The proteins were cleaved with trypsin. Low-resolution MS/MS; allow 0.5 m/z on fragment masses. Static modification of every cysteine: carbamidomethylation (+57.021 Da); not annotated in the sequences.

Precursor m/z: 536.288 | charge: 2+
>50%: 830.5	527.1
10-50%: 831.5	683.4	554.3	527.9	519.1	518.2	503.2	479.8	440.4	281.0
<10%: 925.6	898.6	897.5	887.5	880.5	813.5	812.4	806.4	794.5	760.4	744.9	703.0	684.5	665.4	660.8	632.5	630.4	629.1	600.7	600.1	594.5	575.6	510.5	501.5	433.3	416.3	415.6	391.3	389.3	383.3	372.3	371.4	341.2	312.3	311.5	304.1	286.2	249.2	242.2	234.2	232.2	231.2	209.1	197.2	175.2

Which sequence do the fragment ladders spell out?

Given a precursor m/z of 536.288 and a charge of 2+, the neutral mass equals 1070.561 Da.

Stepping through the y ions from the C-terminus, beginning from water plus a proton (19.018):
y1 175.2: +156.2 = R
y2 312.3: +137.1 = H
y3 383.3: +71.0 = A
y4 440.4: +57.1 = G
y5 554.3: +113.9 = N
y6 683.4: +129.1 = E
y7 830.5: +147.1 = F
The last y ion falls 241.1 short of MH+, which corresponds to tentatively K/Q + L/I, order unknown

For the b series, read from the N-terminus and start from a proton (1.007):
b2 242.2: +241.2 = tentatively K/Q + L/I, order unknown
b3 389.3: +147.1 = F
b4 518.2: +128.9 = E
b5 632.5: +114.3 = N
b? 760.4: +127.9 = tentatively K/Q, or A + G, order unknown
b? 897.5: +137.1 = H
From: last b ion; to: whole peptide (MH+ - H2O); difference: 156.1 = R

That gives <gap 241.2>FENGAHR; these steps do not settle the rest.

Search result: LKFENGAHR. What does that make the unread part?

- LK: calculated 241.179, observed 241.2
The peptide's calculated mass is 1070.562 Da.

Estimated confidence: 0.99
Peak identities: [(830.5, "y7"), (527.1, "prec-H2O(2+)"), (518.2, "b4"), (479.8, "y8(2+)"), (683.4, "y6"), (554.3, "y5"), (831.5, "y7 iso1"), (440.4, "y4"), (897.5, "b8"), (415.6, "y7(2+)"), (242.2, "b2"), (501.5, "b4-NH3"), (389.3, "b3"), (175.2, "y1"), (632.5, "b5"), (812.4, "y7-H2O"), (312.3, "y2"), (383.3, "y3"), (684.5, "y6 iso1"), (760.4, "b7"), (898.6, "b8 iso1")]